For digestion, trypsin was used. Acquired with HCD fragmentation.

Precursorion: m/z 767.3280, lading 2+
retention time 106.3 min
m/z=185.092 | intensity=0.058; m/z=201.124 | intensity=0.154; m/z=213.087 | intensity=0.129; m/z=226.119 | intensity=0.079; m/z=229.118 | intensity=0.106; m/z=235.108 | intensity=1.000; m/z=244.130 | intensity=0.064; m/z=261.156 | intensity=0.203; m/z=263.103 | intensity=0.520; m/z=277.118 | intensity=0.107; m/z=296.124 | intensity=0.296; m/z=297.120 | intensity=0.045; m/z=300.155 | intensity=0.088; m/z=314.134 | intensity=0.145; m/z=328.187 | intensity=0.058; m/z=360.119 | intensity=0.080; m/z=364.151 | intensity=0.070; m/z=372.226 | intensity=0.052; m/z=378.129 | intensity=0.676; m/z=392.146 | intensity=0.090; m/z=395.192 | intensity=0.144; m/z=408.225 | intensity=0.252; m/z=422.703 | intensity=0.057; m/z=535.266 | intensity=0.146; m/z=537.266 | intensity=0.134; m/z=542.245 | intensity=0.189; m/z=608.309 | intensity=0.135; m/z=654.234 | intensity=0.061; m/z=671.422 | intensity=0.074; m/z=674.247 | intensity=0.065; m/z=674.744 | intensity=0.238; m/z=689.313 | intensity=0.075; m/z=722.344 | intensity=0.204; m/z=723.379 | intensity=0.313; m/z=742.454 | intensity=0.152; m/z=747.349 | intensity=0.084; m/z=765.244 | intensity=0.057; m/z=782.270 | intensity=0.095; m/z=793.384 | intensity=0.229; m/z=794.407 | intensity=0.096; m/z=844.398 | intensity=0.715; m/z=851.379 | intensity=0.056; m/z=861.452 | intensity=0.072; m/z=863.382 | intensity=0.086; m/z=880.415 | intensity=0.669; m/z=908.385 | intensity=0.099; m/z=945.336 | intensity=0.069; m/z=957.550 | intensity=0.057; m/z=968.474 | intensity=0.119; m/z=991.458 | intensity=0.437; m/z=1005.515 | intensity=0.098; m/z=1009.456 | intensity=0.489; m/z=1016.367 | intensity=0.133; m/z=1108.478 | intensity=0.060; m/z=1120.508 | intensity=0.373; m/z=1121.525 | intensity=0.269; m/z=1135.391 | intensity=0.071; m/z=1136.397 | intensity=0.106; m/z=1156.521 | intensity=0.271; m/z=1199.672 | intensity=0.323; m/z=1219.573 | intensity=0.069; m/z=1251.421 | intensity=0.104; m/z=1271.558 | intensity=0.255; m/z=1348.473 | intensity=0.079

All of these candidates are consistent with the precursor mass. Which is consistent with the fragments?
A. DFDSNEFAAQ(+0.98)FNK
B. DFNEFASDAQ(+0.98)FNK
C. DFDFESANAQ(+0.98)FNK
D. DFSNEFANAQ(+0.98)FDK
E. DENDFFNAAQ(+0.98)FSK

DFDFESANAQ(+0.98)FNK (C). The b and y ions that match come to 8 for A, 6 for B, 13 for C, 2 for D and 0 for E.

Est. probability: 99%
Assigned peaks: 261.16 is y2 +NK | 408.23 is y3 +F | 537.27 is y4 +Q(+0.98) | 608.31 is y5 +A | 722.34 is y6 +N | 793.38 is y7 +A | 880.42 is y8 +S | 1009.46 is y9 +E | 1156.52 is y10 +F | 1271.56 is y11 +D | 263.10 is b2 +DF | 378.13 is b3 +D | 654.23 is b5 +FE | 244.13 is y2-NH3 | 863.38 is y8-NH3 | 991.46 is y9-H2O | 360.12 is b3-H2O | 235.11 is a2 | 277.12 is int(FE) | 364.15 is int(FES) | 392.15 is int(DFE)
Probable co-eluting peptide: DPTVEFPPDLC(+57.02)SR/2 at m/z 766.86, with 213.09 is b2 | 314.13 is b3 | 535.27 is y4 | 542.25 is b5 | 689.31 is b6 | 747.35 is y6 | 844.40 is y7 | 1120.51 is y9 | 1219.57 is y10